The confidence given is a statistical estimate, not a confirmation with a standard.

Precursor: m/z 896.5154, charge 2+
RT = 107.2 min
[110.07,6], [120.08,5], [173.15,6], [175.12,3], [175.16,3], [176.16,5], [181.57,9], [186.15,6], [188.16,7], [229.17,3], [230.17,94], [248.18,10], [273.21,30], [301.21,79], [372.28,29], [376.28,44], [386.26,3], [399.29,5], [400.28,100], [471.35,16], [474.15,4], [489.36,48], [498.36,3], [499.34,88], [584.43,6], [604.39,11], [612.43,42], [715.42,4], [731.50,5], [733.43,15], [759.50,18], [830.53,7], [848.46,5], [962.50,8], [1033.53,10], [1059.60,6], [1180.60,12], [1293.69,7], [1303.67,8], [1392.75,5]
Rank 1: [TMT6plex]-AVVIFANDEDIK[TMT6plex], confident, 99%
Mods: a TMT 6/10/11-plex tag on the N-terminus and a TMT 6/10/11-plex tag on K12
Share of listed intensity explained: 91%
Bonds covered: 11 of 11
Species: Mus musculus
Measured neutral mass: 1791.016 Da
Order not fixed by the main ion series: none
Fragment assignments:
y1+	376.28
y2+	489.36
y3+	604.39
y4+	733.43
y5+	848.46
y6+	962.50
y7+	1033.53
y8+	1180.60
y9+	1293.69
y10+	1392.75
b1+	301.21
b2+	400.28
b3+	499.34
b4+	612.43
b5+	759.50
b6+	830.53
b8+	1059.60
b10+	1303.67
y4-H2O+	715.42
a1+	273.21
a2+	372.28
a3+	471.35
a4+	584.43
a5+	731.50
NDED internal	474.15
imm(F)	120.08
cleaved tag	230.17

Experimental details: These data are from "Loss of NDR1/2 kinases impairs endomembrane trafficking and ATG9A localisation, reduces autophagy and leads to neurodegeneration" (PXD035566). Source species: Mus musculus. Sample conditions: strain: C57BL/6J background; material: hippocampus; time: postnatal day 20; extract: total proteome (phospho-enrichment flow-through), high-pH reversed-phase fraction; tmt mix: 5 control and 5 Ndr1/2 double knockout hippocampi; fraction: high-pH fraction 4. Protein digestion was performed with trypsin. Instrument = Orbitrap Eclipse; fragmentation = HCD.